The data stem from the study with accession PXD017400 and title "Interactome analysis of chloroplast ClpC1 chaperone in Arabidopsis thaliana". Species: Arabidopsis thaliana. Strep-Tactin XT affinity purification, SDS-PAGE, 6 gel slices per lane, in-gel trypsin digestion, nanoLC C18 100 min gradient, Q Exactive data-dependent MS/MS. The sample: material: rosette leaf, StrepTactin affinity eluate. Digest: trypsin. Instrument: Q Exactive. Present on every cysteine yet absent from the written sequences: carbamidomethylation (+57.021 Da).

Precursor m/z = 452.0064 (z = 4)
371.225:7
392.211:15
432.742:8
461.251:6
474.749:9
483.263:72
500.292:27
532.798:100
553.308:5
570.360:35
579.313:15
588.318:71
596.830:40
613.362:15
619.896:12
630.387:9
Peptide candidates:
- KEIELQVTERFKER | 0.90
Molecular formula: C79H133N23O25
Share of listed intensity explained: 72%
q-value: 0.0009
Fragment ions:
371.225,b3+
432.742,y6++
474.749,y7-NH3++
483.263,y7++
532.798,y8++
588.318,y9-NH3++
596.830,y9++
613.362,b5+